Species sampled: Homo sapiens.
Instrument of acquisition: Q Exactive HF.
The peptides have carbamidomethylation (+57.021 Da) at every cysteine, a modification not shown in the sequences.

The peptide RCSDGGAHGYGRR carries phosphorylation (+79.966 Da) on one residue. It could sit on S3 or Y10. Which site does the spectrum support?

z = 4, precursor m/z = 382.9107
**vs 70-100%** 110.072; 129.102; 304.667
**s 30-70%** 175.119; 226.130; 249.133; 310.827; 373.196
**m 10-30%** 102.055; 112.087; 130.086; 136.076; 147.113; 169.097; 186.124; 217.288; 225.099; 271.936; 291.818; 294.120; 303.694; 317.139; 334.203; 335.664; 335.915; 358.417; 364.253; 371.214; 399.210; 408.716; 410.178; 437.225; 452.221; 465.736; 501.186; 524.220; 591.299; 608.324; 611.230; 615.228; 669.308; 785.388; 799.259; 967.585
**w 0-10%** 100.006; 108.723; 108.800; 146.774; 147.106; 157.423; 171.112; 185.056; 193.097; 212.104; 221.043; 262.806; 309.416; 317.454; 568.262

The modified residue is S3: RCS[+79.9663]DGGAHGYGRR. The site that agrees with y6+++ at 249.133, y5++ at 304.667 and y6++ at 373.196 is S3 and not Y10.

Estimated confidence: secure, 99%
Ions assigned: 175.119 -> y1+, 130.086 -> y3+++, 608.324 -> y5+, 304.667 -> y5++, 373.196 -> y6++, 249.133 -> y6+++, 408.716 -> y7++, 437.225 -> y8++, 291.818 -> y8+++, 465.736 -> y9++, 310.827 -> y9+++, 317.139 -> b2+, 371.214 -> y3-NH3+, 591.299 -> y5-NH3+, 501.186 -> b4-H3PO4+, 615.228 -> b6-H3PO4+, 358.417 -> precursor-H3PO4++++, 110.072 -> H immonium, 112.087 -> R-NH3 immonium, 136.076 -> Y immonium